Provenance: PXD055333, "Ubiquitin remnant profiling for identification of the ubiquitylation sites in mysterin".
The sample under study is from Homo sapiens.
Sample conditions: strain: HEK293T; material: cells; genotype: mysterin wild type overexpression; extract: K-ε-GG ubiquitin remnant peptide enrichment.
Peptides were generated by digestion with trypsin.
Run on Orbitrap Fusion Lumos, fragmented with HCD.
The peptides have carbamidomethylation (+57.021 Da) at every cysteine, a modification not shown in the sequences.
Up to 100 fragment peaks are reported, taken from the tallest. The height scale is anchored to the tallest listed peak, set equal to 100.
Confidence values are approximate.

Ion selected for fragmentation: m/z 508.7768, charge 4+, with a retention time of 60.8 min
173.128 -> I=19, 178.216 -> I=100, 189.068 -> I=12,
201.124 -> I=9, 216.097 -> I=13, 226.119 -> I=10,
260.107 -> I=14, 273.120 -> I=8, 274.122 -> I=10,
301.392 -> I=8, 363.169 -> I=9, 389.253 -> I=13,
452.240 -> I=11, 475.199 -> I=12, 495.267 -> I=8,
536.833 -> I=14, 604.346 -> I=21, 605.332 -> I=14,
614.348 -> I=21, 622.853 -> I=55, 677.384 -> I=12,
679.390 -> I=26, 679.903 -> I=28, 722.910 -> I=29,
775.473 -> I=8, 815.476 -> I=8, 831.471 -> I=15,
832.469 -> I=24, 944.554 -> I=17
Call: SQGMALSLGDKINLSQK[+114.0429]K
Match probability: 98%
PTMs: a diglycine remnant of ubiquitin on K17
Elemental formula: C85H150N26O29S
Explained intensity: 55%
Bond coverage: 11 of 17
Protein: Coatomer subunit beta (COPB1, P53618)
Protein's organism: Homo sapiens
Precursor neutral mass: 2031.078 Da
Residues whose order the peaks leave open: S1-Q2, M4-A5, G9-D10, N13-L14, S15-Q16, K17-K18
Labelled peaks: 622.853 y10(2+), 722.910 y12(2+), 679.390 y11(2+), 604.346 y4, 614.348 y10-NH3(2+), 173.128 internal LS-CO, 944.554 y7, 831.471 y6, 260.107 internal GMA, 536.833 y8(2+), 389.253 y2, 216.097 b2, 475.199 b5, 189.068 internal GM, 201.124 internal LS, 273.120 b3